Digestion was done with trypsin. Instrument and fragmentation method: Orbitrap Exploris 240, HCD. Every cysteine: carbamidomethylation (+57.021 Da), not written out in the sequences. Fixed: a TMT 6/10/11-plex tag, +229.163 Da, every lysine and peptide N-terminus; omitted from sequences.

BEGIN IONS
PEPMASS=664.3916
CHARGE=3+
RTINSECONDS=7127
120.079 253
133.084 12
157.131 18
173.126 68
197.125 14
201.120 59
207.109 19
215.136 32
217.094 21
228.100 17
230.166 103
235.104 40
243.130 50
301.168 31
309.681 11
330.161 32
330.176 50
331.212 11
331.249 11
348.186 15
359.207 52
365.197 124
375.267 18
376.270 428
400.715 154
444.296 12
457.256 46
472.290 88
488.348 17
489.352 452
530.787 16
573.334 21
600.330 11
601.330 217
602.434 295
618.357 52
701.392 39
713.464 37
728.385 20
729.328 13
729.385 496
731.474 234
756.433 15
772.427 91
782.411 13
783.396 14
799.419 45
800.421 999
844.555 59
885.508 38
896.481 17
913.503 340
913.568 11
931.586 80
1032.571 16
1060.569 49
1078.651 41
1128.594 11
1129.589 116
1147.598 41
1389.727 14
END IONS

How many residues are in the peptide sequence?
A total of 13 residues.

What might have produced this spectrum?
ELEQAIFSLELLK 0.99

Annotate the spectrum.
800.42 = b5; 729.39 = b4; 489.35 = y2; 376.27 = y1; 913.50 = b6; 602.43 = y3; 120.08 = imm F; 731.47 = y4; 601.33 = b3; 1129.59 = b8-H2O; 230.17 = tag ion; 772.43 = a5; 472.29 = b2; 931.59 = y6; 173.13 = SL-CO internal; 201.12 = SL internal; 844.56 = y5; 359.21 = b1; 330.18 = IFS-H2O internal; 243.13 = LE internal; 1060.57 = b7; 1147.60 = b8; 1078.65 = y7; 235.10 = FS internal; 701.39 = a4; 885.51 = a6; 713.46 = y4-H2O; 330.16 = SLE internal; 215.14 = LE-CO internal; 217.09 = FS-H2O internal; 573.33 = a3; 207.11 = FS-CO internal; 896.48 = b6-NH3; 1032.57 = a7; 348.19 = IFS internal; 783.40 = b5-NH3; 1389.73 = b10; 782.41 = b5-H2O; 444.30 = a2; 913.57 = y6-H2O; 331.21 = a1